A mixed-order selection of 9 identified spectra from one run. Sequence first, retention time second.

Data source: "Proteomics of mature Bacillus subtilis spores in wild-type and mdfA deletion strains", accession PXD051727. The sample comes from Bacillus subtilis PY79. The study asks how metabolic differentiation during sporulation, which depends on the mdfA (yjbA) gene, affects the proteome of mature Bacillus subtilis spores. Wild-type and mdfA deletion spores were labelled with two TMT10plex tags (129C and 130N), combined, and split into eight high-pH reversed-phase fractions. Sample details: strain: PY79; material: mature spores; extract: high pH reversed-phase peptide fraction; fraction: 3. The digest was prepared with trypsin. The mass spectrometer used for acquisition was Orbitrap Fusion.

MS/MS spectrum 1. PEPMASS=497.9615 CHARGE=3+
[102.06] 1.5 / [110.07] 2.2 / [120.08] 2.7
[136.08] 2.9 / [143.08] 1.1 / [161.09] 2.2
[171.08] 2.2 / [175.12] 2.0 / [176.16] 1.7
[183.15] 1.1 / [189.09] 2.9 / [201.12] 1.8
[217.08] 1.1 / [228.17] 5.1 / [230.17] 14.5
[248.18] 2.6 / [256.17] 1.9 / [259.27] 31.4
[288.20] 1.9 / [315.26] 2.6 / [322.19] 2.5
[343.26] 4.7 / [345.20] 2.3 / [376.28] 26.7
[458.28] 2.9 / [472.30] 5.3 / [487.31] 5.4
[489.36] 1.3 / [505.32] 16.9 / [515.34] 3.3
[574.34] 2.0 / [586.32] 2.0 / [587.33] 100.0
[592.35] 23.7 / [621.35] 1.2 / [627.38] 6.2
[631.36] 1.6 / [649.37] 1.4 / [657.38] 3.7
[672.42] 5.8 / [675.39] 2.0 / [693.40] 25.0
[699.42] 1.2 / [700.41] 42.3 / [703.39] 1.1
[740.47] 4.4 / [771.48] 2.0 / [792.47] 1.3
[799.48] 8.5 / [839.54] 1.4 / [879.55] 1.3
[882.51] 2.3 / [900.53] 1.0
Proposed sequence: (+229.16)-IEDIVTSEK(+229.16) - 0.99
Assigned peaks: Imm-E at 102.06, TS-CO internal at 161.09, TS-H2O internal at 171.08, TS internal at 189.09, VT internal at 201.12, SE internal at 217.08, intact tag at 230.17, a1 at 315.26, b1 at 343.26, y1 at 376.28, b2 at 472.30, y2-H2O at 487.31, y2 at 505.32, y3-H2O at 574.34, b3 at 587.33, y3 at 592.35, a4 at 672.42, y4-H2O at 675.39, y4 at 693.40, b4 at 700.41, a5 at 771.48, y5 at 792.47, b5 at 799.48, b6-H2O at 882.51, b6 at 900.53
Elution time: 63.4 minutes

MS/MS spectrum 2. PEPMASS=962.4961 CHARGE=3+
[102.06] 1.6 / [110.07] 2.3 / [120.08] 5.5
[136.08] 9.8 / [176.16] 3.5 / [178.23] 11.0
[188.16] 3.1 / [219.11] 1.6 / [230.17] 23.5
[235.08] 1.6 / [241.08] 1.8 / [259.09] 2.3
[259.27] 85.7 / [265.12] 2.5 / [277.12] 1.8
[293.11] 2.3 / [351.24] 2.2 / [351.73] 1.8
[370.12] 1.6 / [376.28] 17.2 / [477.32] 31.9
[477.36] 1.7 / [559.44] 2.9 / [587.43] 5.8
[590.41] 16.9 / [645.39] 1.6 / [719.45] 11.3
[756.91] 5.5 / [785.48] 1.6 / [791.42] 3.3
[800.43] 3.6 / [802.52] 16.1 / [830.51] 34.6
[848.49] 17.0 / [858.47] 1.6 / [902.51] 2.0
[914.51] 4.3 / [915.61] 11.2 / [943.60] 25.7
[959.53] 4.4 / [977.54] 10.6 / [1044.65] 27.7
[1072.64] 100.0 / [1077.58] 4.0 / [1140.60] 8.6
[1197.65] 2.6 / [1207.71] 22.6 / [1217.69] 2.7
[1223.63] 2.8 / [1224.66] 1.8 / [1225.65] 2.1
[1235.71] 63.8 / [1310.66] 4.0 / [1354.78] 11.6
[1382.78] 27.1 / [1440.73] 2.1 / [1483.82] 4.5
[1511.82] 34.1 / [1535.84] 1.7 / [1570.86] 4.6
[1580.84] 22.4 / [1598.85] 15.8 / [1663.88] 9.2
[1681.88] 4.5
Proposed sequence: (+229.16)-K(+229.16)NELEYFESM(+15.99)YEEEITK(+229.16) - 0.99
Assigned peaks: Imm-E at 102.06, Imm-F at 120.08, Imm-Y at 136.08, intact tag at 230.17, SM(+15.99) internal at 235.08, EE-H2O internal at 241.08, EE internal at 259.09, EY-CO internal at 265.12, FE internal at 277.12, EY internal at 293.11, b2++ at 351.24, y1 at 376.28, y2 at 477.32, a1 at 559.44, b1 at 587.43, y3 at 590.41, y4 at 719.45, a3 at 802.52, y5 at 848.49, a4 at 915.61, b4 at 943.60, y6-H2O at 959.53, y6 at 977.54, a5 at 1044.65, b5 at 1072.64, y7 at 1140.60, a6 at 1207.71, b6-H2O at 1217.69, y8-CH4SO at 1223.63, b6 at 1235.71, y9-CH4SO at 1310.66, a7 at 1354.78, b7 at 1382.78, a8 at 1483.82, b8 at 1511.82, a9 at 1570.86, b9-H2O at 1580.84, b9 at 1598.85, b10-CH4SO at 1681.88
Elution time: 90.5 minutes

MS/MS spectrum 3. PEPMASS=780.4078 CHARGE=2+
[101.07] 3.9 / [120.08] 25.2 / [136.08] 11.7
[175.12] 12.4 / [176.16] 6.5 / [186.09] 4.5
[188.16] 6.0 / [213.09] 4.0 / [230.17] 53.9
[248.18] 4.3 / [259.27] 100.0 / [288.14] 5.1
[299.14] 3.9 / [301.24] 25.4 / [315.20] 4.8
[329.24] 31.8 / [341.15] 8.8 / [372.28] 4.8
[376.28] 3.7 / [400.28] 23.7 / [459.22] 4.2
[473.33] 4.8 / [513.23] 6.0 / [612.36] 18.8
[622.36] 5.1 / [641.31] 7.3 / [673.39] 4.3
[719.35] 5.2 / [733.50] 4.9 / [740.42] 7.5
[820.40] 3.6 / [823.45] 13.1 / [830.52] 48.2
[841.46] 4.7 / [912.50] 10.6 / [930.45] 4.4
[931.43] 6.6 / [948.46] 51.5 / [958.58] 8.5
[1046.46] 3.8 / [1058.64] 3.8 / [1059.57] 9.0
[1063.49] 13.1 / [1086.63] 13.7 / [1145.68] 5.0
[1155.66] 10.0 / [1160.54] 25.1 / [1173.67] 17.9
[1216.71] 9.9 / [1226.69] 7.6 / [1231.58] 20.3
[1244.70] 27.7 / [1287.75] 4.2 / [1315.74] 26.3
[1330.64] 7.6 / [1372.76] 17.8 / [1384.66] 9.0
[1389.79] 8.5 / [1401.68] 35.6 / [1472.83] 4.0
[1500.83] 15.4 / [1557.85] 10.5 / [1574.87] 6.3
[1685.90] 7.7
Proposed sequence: (+229.16)-VAPDQTAFYYR - 0.99
Assigned peaks: Imm-Q at 101.07, Imm-F at 120.08, Imm-Y at 136.08, y1 at 175.12, intact tag at 230.17, a1 at 301.24, b1 at 329.24, PDQ internal at 341.15, a2 at 372.28, b2 at 400.28, PDQTA internal at 513.23, b4 at 612.36, y5 at 719.35, b5 at 740.42, y6 at 820.40, b6-H2O at 823.45, b6 at 841.46, b7 at 912.50, y7-H2O at 930.45, y7-NH3 at 931.43, y7 at 948.46, y8-NH3 at 1046.46, b8 at 1059.57, y8 at 1063.49, y9 at 1160.54, y10 at 1231.58
Elution time: 52.8 minutes

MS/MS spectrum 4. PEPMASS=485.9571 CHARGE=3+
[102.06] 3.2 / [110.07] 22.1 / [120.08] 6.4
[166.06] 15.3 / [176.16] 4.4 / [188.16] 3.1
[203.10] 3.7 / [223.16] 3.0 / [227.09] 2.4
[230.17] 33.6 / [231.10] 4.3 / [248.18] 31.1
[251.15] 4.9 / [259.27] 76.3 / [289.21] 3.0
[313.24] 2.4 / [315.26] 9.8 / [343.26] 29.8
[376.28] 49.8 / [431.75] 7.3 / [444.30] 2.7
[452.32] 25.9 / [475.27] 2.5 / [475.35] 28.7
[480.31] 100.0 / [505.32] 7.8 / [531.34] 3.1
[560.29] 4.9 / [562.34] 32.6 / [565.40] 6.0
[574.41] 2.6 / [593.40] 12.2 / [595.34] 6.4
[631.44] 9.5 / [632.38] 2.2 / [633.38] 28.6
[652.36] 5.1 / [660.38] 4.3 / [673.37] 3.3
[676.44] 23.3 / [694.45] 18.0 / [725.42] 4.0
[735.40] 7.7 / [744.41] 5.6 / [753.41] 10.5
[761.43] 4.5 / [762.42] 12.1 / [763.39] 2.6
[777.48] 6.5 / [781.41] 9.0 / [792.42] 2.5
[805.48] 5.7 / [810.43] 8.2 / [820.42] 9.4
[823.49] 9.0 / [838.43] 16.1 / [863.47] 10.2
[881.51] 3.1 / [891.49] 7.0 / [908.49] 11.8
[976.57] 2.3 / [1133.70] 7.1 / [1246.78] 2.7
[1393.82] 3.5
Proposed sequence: (+229.16)-IHITEAGEK(+229.16) - 0.99
Assigned peaks: Imm-E at 102.06, Imm-H at 110.07, TE-CO internal at 203.10, HI-CO internal at 223.16, intact tag at 230.17, TE internal at 231.10, HI internal at 251.15, a1 at 315.26, b1 at 343.26, y1 at 376.28, a2 at 452.32, b2 at 480.31, y2 at 505.32, y3 at 562.34, a3 at 565.40, b3 at 593.40, y4 at 633.38, b4-H2O at 676.44, b4 at 694.45, y5-H2O at 744.41, y5 at 762.42, b5-H2O at 805.48, b5 at 823.49, y6 at 863.47
Elution time: 37.7 minutes

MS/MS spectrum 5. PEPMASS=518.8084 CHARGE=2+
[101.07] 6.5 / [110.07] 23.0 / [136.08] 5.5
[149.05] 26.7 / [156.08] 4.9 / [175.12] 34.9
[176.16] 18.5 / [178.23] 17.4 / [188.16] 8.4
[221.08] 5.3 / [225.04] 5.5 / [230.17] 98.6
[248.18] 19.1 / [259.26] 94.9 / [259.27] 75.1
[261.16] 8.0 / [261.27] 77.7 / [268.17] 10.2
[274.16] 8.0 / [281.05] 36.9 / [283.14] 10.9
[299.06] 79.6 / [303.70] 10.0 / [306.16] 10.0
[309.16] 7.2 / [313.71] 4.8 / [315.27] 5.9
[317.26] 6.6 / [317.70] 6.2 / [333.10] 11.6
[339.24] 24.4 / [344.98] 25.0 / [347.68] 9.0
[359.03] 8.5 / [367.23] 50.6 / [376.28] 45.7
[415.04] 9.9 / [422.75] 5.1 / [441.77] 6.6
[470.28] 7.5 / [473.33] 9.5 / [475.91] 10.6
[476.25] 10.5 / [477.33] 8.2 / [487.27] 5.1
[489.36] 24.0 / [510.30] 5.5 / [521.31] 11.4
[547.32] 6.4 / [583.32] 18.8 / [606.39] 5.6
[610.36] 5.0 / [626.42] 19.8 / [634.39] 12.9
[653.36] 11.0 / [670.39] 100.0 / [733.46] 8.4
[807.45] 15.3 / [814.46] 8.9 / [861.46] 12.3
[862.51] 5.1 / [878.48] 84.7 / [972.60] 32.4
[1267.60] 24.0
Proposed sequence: (+229.16)-HPGIVER - 0.99
Assigned peaks: Imm-H at 110.07, y1 at 175.12, intact tag at 230.17, PGI internal at 268.17, b4++ at 317.70, a1 at 339.24, b1 at 367.23, b6-H2O++ at 422.75, precursor-NH3++ at 510.30, b3 at 521.31, a4 at 606.39, b4 at 634.39, y6-NH3 at 653.36, y6 at 670.39, b5 at 733.46, b6 at 862.51
Elution time: 16.1 minutes

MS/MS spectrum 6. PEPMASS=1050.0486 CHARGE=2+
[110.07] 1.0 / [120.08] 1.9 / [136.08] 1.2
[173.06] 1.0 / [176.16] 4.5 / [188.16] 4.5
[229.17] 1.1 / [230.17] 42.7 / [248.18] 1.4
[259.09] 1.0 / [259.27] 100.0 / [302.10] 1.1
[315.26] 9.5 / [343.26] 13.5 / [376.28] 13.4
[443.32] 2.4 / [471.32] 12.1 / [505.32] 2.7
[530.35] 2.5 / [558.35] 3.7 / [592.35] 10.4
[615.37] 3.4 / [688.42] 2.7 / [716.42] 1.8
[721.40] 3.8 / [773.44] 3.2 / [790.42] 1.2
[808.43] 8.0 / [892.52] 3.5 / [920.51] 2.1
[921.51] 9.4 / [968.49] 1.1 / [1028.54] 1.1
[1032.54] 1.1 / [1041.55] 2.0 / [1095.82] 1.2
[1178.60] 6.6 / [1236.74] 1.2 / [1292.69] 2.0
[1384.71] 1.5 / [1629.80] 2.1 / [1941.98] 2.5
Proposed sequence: (+229.16)-LQSGTGFEELSESEK(+229.16) - 0.99
Assigned peaks: Imm-F at 120.08, intact tag at 230.17, a1 at 315.26, b1 at 343.26, y1 at 376.28, a2 at 443.32, b2 at 471.32, y2 at 505.32, a3 at 530.35, b3 at 558.35, y3 at 592.35, b4 at 615.37, a5 at 688.42, b5 at 716.42, y4 at 721.40, b6 at 773.44, y5-H2O at 790.42, y5 at 808.43, a7 at 892.52, b7 at 920.51, y6 at 921.51, precursor-NH3++ at 1041.55, b9 at 1178.60
Elution time: 116.4 minutes

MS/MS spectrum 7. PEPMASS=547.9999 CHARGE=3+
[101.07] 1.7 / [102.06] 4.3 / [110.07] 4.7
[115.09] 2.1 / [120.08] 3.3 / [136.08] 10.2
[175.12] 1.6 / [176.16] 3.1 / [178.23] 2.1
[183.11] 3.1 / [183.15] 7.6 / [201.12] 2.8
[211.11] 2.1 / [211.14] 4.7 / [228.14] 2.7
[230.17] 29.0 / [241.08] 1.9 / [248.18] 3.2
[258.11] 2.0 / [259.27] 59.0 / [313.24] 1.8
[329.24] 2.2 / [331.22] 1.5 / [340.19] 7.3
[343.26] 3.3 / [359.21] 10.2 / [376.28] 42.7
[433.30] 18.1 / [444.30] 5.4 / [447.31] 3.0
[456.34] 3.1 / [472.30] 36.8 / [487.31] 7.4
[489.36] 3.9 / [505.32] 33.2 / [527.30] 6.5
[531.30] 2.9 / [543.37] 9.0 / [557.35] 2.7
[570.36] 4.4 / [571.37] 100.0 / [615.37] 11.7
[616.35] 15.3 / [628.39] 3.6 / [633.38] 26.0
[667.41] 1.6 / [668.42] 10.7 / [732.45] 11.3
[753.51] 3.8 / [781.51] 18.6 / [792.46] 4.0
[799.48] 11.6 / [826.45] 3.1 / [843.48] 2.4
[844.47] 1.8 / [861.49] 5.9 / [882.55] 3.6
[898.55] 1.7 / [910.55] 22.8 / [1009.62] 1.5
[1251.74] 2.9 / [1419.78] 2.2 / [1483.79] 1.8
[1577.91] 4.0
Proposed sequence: (+229.16)-ELVPIEVQEK(+229.16) - 0.99
Assigned peaks: Imm-Q at 101.07, Imm-E at 102.06, PI-CO internal at 183.15, PI internal at 211.14, VQ internal at 228.14, intact tag at 230.17, QE internal at 258.11, a1 at 331.22, PIE internal at 340.19, b1 at 359.21, y1 at 376.28, a2 at 444.30, b2 at 472.30, y2-H2O at 487.31, y2 at 505.32, a3 at 543.37, b3 at 571.37, y3-H2O at 615.37, y3-NH3 at 616.35, y3 at 633.38, b4 at 668.42, y4 at 732.45, a5 at 753.51, b5 at 781.51, y5-H2O at 843.48, y5-NH3 at 844.47, y5 at 861.49, a6 at 882.55, b6 at 910.55, b7 at 1009.62
Elution time: 69.7 minutes

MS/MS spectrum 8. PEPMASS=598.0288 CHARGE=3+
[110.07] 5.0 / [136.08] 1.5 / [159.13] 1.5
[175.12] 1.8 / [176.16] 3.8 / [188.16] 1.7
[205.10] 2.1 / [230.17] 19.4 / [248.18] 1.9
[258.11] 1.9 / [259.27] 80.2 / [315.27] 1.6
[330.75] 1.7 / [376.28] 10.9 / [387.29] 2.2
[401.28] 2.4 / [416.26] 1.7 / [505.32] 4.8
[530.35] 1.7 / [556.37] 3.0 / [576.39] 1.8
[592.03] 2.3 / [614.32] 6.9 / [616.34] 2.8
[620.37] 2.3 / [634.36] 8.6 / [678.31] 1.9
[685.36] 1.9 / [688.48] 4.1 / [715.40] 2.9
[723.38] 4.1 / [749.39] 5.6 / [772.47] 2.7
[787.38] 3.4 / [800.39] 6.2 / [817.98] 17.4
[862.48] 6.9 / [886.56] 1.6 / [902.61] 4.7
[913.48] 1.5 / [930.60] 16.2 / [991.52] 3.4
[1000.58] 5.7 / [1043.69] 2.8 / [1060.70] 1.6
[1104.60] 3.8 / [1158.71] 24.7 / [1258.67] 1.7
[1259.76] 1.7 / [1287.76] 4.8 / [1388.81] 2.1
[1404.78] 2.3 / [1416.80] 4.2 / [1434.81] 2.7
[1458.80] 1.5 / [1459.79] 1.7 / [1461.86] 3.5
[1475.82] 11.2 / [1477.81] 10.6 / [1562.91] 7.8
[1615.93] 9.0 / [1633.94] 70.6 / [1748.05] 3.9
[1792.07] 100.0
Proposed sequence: (+229.16)-TK(+229.16)LELDEEK(+229.16) - 0.99
Assigned peaks: intact tag at 230.17, y1 at 376.28, b3++ at 401.28, y2 at 505.32, precursor-H2O+++ at 592.03, y3 at 634.36, b2 at 688.48, y4 at 749.39, y5 at 862.48, a4 at 902.61, b4 at 930.60, y6 at 991.52, b5 at 1043.69, y7 at 1104.60, b6 at 1158.71, a7 at 1259.76, b7 at 1287.76, a8 at 1388.81, b8 at 1416.80, y8 at 1461.86, precursor at 1792.07
Elution time: 46.0 minutes

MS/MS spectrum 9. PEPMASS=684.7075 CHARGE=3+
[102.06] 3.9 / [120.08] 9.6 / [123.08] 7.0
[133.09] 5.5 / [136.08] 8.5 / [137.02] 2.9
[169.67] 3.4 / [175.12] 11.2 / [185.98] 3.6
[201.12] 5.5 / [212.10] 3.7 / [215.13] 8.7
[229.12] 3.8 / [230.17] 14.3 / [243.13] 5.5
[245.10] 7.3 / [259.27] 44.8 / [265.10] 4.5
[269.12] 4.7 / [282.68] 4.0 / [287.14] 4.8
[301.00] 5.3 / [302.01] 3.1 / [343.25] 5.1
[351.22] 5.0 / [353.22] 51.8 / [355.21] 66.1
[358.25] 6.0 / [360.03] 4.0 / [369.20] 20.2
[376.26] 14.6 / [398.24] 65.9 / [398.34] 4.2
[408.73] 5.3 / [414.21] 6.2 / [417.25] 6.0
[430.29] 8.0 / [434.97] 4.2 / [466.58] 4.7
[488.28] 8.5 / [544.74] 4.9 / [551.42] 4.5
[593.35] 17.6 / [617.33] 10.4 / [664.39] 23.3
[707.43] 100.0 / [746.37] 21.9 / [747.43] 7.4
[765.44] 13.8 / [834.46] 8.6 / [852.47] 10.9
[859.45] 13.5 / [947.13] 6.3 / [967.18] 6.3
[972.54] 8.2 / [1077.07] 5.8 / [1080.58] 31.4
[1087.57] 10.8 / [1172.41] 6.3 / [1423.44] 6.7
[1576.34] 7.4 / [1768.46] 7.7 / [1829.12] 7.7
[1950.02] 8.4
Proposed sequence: (+229.16)-LSYATSLDLLEEAIER - 0.99
Assigned peaks: Imm-E at 102.06, Imm-Y at 136.08, y1 at 175.12, intact tag at 230.17, y2-NH3 at 287.14, b1 at 343.25, y3 at 417.25, b2 at 430.29, y4 at 488.28, b3 at 593.35, y5 at 617.33, b4 at 664.39, y6 at 746.37, b5-H2O at 747.43, b5 at 765.44, b6-H2O at 834.46, b6 at 852.47, y7 at 859.45, y8 at 972.54, b8 at 1080.58, y9 at 1087.57
Elution time: 115.2 minutes